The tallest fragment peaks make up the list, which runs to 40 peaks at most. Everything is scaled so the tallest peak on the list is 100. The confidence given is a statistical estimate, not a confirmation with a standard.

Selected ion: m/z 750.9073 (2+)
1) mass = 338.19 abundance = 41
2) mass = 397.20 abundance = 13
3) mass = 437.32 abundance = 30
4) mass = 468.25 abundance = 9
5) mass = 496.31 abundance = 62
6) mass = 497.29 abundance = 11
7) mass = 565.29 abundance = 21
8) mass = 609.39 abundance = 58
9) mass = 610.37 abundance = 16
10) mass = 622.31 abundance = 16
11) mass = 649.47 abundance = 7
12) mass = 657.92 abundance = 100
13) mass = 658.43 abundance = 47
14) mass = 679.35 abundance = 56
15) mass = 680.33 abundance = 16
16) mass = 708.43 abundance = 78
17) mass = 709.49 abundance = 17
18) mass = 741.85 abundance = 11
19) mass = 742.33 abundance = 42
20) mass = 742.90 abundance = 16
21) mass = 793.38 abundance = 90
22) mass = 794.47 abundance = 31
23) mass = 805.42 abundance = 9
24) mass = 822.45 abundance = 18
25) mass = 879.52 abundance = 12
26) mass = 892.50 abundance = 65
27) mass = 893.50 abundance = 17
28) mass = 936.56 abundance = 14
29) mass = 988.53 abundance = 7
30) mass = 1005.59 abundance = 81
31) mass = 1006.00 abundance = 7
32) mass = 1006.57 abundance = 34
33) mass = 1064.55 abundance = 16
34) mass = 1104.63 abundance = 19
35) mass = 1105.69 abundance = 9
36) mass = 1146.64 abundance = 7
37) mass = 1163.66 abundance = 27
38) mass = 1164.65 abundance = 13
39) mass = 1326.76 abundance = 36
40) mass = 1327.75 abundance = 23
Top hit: GEPLVLVNGGQVYR
ID confidence: secure
PTMs: none
Calculated mass: 1499.8096 Da
Backbone bonds with an ion: 11 of 13
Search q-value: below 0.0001
Source protein: NAD-dependent epimerase/dehydratase domain-containing protein (AB1Y20_002882, A0AB34J9V3)
Species: Prymnesium parvum
Observed mass: 1499.800 Da
Stretches of unproven order: G1-E2, P3-L4
Labelled peaks: y(2) 338.19; y(3) 437.32; y(4) 565.29; y(5) 622.31; y(6) 679.35; y(7) 793.38; y(8) 892.50; y(9) 1005.59; y(10) 1104.63; y(12) 2+ 657.92; b(4) 397.20; b(5) 496.31; b(6) 609.39; b(7) 708.43; b(8) 822.45; b(9) 879.52; b(10) 936.56; b(11) 1064.55; b(12) 1163.66; b(13) 1326.76; y(9)-NH3 988.53; b(8)-NH3 805.42; b(12)-NH3 1146.64; a(5) 468.25; prec-H2O 2+ 742.33; b(5) isotope 497.29; b(6) isotope 610.37; y(6) isotope 680.33; b(7) isotope 709.49; y(7) isotope 794.47; y(8) isotope 893.50; y(10) isotope 1105.69; b(12) isotope 1164.65; b(13) isotope 1327.75

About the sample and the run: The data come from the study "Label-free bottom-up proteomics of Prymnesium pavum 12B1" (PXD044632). Sample species: Prymnesium parvum. Conditions of this sample: strain: 12B1; material: lyophilized cell pellet; extract: tryptic peptides (urea/SDS lysate). The peptides result from digestion with trypsin. Mass spectrometer Orbitrap Fusion, fragmentation CID. MS2 resolution: low (0.5 m/z tolerance).